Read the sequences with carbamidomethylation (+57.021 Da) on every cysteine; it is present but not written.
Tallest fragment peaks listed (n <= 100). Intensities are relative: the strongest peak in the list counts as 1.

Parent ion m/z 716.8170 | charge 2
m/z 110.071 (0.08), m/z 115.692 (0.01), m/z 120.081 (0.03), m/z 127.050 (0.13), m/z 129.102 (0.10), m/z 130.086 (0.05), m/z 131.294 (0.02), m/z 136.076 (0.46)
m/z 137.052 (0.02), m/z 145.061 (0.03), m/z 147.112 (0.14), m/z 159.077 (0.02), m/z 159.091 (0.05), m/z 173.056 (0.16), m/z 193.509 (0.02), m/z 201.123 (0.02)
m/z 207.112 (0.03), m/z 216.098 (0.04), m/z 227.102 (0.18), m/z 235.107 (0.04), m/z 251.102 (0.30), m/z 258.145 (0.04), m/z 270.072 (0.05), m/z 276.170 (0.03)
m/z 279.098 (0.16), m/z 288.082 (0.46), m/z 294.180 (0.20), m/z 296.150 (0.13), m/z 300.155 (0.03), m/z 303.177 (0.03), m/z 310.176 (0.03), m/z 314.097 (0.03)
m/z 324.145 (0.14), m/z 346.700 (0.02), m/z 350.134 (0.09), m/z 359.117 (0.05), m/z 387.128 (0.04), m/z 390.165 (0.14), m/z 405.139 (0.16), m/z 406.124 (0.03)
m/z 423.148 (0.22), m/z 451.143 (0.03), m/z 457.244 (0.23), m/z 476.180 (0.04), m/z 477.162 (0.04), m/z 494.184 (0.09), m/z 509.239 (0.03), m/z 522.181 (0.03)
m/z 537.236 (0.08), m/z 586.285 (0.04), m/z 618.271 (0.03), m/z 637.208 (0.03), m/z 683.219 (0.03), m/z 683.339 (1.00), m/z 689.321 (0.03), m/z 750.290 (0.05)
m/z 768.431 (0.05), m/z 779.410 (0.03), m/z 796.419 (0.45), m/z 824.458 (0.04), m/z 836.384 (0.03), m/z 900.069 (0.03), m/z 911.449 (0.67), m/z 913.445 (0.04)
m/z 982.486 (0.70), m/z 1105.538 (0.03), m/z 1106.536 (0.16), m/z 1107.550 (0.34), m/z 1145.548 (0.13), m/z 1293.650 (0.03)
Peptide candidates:
- GDDYADLPEYFK (prob. 99%)
Elemental formula: C66H89N13O23
Precursor error: +0.0 ppm
Explained intensity: 76%
Organism: Homo sapiens
Neutral mass: 1431.619 Da
Order not fixed by the main ion series: G1-D2
Explained peaks:
y5: 683.34
y8: 982.49
y7: 911.45
immonium Y: 136.08
b3: 288.08
y6: 796.42
int(DY-28): 251.10
y3: 457.24
a4: 423.15
y2: 294.18
int(PE): 227.10
b2: 173.06
int(DY): 279.10
int(PEY): 390.17
y1: 147.11
y9: 1145.55
y1-18: 129.10
a5: 494.18
int(DYA): 350.13
int(PEYF): 537.24
b3-18: 270.07
y1-17: 130.09
b7: 750.29
y4: 586.29
int(YA): 235.11
y2-18: 276.17
b6: 637.21
immonium F: 120.08
b5: 522.18
int(ADL): 300.16
a2: 145.06
int(YA-28): 207.11
b4: 451.14

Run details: Taxon: Homo sapiens. The fragmentation method was HCD.